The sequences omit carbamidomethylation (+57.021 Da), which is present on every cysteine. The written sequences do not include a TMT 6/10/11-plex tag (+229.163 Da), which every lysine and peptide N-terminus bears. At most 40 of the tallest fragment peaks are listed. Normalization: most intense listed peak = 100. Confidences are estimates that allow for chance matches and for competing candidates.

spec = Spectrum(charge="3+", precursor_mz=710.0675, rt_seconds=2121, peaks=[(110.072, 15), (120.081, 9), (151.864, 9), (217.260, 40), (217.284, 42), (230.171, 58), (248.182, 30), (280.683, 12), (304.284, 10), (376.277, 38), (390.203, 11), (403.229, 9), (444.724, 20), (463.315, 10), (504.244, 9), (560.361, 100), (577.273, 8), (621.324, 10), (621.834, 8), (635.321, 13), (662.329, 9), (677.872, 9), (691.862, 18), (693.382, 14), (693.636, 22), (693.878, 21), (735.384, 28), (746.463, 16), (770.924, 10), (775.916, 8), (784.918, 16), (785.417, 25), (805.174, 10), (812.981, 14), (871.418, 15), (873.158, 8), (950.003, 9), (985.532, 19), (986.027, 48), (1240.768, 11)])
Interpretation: CNPMRPGAGVISVPSK
Estimated probability: 99%
PTMs: only the fixed ones | Formula: C86[13C]8H160N24[15N]2O25S2 | Matched intensity: 55% | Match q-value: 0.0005 | From protein: Similar to RIKEN cDNA 9330182L06 (Predicted), isoform CRA_a (Elapor2, A6K224) | Protein positions: 837-852 | Species: Rattus norvegicus | Precursor neutral mass: 2127.181 Da | Residues whose order the peaks leave open: P3-R5, P6-V10
Interpreted peaks: 376.277 -> y1+, 463.315 -> y2+, 560.361 -> y3+, 280.683 -> y3++, 746.463 -> y5+, 1240.768 -> y11+, 812.981 -> y14++, 390.203 -> b1+, 504.244 -> b2+, 444.724 -> b5++, 635.321 -> b10++, 691.862 -> b11++, 735.384 -> b12++, 784.918 -> b13++, 871.418 -> b5-NH3+, 577.273 -> b9-NH3++, 775.916 -> b13-H2O++, 230.171 -> cleaved tag, 785.417 -> b13++ M+1

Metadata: In terms of species, the sample is from Rattus norvegicus. Sample conditions: material: adenohypophysis; multiplexed conditions: negative control and GnRH (gonadorelin) treated. The sample was digested using trypsin. Note that the data were acquired on Q Exactive HF with HCD fragmentation.